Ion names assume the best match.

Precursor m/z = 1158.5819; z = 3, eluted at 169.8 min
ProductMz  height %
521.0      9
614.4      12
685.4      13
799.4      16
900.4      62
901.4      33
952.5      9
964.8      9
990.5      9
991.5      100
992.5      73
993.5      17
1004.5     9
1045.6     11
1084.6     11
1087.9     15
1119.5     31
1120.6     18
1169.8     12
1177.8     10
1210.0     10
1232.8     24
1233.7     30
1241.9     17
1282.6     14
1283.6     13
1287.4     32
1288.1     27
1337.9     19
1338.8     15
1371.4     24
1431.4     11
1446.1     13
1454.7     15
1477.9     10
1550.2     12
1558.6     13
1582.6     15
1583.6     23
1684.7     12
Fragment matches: 991.5 is y6 | 1119.5 is y7 +Q | 1282.6 is y8 +Y | 1287.4 is y20^2 | 614.4 is b4 | 685.4 is b5 +A | 799.4 is b6 +N | 1084.6 is b9 +TPS | 1177.8 is b20^2 | 1241.9 is b21^2 +Q | 900.4 is b16^2 or b7 | 1337.9 is y21^2 or b12 | 992.5 is y6 13C | 1120.6 is y7 13C | 1283.6 is y8 13C
Sequence: [+229.1629]-VSVVANTPSGPVEAFDFDEYQPEM[+15.9949]LEK[+229.1629] via the M+1 peak
P(correct): 0.85
Not ruled out: another sequence or form [0.15]
Modifications: a TMT 6/10/11-plex tag on the N-terminus, oxidation on M24 and a TMT 6/10/11-plex tag on K27
Calculated monoisotopic mass: 3471.7161 Da
Intensity explained: 53%
Bond coverage: 8 of 26
Source protein: Collagen alpha-3(VI) chain (COL6A3, P12111)
Location: 1887-1913
Species: Homo sapiens
Residues the ladder does not order: V1-V4, P8-S9, G10-E19, P22-K27

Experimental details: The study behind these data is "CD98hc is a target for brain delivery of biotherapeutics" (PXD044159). Sample source (organism): Homo sapiens. Brain capillaries lysed in DDM buffer, sonicated, reduced/alkylated, TCA-precipitated, LysC/trypsin digested, TMT 10-plex labelled, pooled, high-pH reversed-phase fractionated into 8 fractions; LC-MS2/MS3 on Orbitrap Fusion. The digesting enzyme was trypsin. Instrument used: Orbitrap Fusion. Fragmentation used: CID. MS2 resolution: low (0.5 m/z tolerance).